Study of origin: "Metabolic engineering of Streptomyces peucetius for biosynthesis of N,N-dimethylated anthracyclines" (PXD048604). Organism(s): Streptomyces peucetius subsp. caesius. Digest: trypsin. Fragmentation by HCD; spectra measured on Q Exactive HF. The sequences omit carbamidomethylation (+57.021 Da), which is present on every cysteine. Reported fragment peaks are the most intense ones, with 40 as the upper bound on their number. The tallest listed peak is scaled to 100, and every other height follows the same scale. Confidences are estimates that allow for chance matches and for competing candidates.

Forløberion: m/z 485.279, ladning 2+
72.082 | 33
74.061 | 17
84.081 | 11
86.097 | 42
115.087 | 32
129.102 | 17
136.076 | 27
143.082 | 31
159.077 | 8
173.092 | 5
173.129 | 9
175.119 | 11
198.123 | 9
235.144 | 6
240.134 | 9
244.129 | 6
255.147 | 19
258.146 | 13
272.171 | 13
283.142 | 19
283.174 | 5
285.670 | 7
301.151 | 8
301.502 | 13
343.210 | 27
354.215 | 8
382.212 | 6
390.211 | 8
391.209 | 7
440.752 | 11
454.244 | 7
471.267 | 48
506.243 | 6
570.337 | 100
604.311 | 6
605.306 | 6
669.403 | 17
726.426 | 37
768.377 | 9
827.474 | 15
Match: AATGVVQAPR
Certainty: 0.99
Mods: none
Molecular formula: C41H72N14O13
Theoretical neutral mass: 968.5403 Da
Intensity explained: 73%
Bond coverage: 8 of 9
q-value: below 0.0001
Precursor neutral mass: 968.543 Da
Peak annotations: 570.337: y5 | 471.267: y4 | 726.426: y7 | 72.082: Imm-V | 115.087: a2 | 143.082: b2 | 343.210: y3 | 283.142: b4-H2O | 255.147: y2-NH3 | 74.061: Imm-T | 669.403: y6 | 827.474: y8 | 258.146: int. TGV | 272.171: y2 | 440.752: y9-H2O 2+ | 175.119: y1 | 240.134: int. TGV-H2O | 159.077: int. TG | 301.151: b4 | 285.670: y5 2+ | 454.244: y4-NH3 | 382.212: b5-H2O | 244.129: b3 | 173.092: int. AT